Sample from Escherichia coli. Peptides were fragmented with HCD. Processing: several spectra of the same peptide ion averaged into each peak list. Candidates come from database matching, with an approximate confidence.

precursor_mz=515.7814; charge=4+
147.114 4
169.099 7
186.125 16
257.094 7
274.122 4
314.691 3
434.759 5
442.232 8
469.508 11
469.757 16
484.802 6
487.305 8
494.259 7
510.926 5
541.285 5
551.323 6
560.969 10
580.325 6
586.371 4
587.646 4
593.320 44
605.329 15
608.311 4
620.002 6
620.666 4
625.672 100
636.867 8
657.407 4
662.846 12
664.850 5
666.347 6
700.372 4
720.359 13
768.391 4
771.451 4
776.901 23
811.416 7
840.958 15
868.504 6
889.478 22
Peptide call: GKPPKLDDKNRPTFAYGR
Chance of being right: 0.99
Molecular formula: C92H146N28O26
Monoisotopic mass: 2059.0963 Da
Matched intensity: 76%
Bonds covered: 9 of 17
Organism: Escherichia coli
Stretches of unproven order: G1-K2, N10-R11, P12-R18
Identified fragments: y7 at 811.416 | y9++ at 541.285 | y10++ at 605.329 | y11++ at 662.846 | y11+++ at 442.232 | y12++ at 720.359 | y13++ at 776.901 | y14++ at 840.958 | y14+++ at 560.969 | y15++ at 889.478 | y15+++ at 593.320 | y16+++ at 625.672 | y16++++ at 469.508 | b2 at 186.125 | y13-NH3++ at 768.391 | b2-NH3 at 169.099 | internal PPKLD at 551.323 | internal PPKLDD at 666.347 | y16++++ isotope at 469.757